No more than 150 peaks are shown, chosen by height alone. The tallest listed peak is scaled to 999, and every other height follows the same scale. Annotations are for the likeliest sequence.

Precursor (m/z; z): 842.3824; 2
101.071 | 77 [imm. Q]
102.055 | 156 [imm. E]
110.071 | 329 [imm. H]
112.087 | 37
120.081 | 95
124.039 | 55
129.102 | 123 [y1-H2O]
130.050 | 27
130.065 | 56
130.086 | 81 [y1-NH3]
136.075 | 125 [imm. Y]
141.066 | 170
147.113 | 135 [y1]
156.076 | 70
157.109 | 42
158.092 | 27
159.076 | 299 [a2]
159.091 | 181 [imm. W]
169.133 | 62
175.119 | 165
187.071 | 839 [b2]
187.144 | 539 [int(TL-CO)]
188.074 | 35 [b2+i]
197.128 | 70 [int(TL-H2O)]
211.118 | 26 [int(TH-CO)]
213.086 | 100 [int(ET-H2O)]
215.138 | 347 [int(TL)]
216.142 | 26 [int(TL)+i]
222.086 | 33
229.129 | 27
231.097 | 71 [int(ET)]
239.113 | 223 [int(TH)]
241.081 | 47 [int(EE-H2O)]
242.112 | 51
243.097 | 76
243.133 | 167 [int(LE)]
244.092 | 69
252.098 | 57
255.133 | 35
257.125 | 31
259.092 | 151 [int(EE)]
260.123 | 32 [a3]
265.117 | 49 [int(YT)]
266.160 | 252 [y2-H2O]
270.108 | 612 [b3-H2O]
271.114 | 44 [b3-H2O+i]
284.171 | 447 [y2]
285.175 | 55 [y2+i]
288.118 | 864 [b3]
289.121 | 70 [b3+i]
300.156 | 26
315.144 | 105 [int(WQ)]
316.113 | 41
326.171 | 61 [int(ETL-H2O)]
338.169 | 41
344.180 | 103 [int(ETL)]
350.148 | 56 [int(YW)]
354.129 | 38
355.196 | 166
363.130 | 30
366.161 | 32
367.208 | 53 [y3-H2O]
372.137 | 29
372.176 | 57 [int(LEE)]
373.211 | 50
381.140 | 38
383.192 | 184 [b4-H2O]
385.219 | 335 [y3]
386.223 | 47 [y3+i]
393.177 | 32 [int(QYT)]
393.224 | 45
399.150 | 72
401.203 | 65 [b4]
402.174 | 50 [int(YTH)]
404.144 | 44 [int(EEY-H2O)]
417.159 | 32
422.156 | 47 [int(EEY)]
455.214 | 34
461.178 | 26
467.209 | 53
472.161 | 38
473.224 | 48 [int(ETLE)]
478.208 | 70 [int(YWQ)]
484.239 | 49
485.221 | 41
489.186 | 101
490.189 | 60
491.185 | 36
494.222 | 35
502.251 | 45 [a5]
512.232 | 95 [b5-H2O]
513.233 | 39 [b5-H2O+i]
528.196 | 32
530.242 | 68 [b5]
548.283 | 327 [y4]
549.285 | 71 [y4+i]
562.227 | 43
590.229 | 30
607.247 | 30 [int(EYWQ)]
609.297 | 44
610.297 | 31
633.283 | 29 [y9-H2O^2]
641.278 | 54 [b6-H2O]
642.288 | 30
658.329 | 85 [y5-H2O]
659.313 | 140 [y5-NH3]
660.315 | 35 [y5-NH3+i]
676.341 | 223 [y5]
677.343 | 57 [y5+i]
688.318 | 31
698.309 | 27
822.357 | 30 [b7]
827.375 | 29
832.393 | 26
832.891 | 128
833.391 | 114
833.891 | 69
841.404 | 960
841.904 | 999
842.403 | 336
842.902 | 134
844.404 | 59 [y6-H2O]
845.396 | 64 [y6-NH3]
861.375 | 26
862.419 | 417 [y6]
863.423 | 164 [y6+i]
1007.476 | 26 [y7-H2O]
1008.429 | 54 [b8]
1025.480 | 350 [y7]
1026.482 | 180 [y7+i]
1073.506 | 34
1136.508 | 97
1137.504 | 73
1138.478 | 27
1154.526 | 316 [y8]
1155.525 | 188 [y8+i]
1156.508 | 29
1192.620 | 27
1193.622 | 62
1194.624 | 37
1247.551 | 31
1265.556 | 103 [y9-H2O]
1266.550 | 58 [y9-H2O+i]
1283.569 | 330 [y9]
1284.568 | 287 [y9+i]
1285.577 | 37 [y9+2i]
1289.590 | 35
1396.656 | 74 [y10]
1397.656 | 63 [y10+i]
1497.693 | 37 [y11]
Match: GETLEEYWQYTHK
Posterior probability: 0.99
Next best: none found
PTMs: none; Formula: C77H106N18O25; Precursor mass error: -4.4 ppm; Share of listed intensity explained: 67%; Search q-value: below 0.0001; Precursor neutral mass: 1682.750 Da
Likely co-fragmented peptide: RGC(+57.02)DELLVESEFAR/2 at m/z 840.90, with y1 175.12, y3 393.22, b4 489.19, y5 609.30, y10 1192.62

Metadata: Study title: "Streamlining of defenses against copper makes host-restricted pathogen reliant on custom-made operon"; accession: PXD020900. The sample under study is from Bordetella bronchiseptica. Sample details: material: cells; medium: Stainer-Scholte medium. The proteins had been digested by trypsin. Spectrometer: Q Exactive.